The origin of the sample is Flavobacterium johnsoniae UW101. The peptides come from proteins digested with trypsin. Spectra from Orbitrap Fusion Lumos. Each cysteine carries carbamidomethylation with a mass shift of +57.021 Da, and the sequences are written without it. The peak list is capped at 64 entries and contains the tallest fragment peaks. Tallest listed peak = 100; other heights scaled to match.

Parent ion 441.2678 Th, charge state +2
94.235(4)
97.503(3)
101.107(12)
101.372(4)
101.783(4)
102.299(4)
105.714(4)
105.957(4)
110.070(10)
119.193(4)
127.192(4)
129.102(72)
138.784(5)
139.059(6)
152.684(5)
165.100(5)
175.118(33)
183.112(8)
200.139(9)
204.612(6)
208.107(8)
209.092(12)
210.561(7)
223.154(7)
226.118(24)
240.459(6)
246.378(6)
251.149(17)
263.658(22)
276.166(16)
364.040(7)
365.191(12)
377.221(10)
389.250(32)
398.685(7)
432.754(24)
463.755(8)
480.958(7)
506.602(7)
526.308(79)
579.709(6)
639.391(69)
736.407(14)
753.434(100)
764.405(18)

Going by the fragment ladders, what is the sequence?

Since the precursor at m/z 441.2678 has charge 2+, its neutral mass is 880.521 Da.

With water plus a proton (19.018) as the starting point, the y ladder from the C-terminus reads:
y1 175.118: +156.100 = R
y2 276.166: +101.048 = T
y3 389.250: +113.084 = L/I
y4 526.308: +137.058 = H
y5 639.391: +113.083 = L/I
y6 753.434: +114.043 = N
Last y ion to MH+: 128.09 = K

KNLHLTR, calculated mass 880.524 Da, is the peptide that was matched. Telling L from I takes more than these masses.

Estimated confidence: very high, 99%
Interpreted peaks: {"101.107": "a1", "110.070": "Imm-H", "175.118": "y1", "223.154": "int(LH-CO)", "226.118": "b2-NH3", "251.149": "int(LH)", "263.658": "y4++", "276.166": "y2", "365.191": "int(NLH)", "377.221": "y6++", "389.250": "y3", "432.754": "prec-NH3++", "526.308": "y4", "639.391": "y5", "736.407": "y6-NH3", "753.434": "y6"}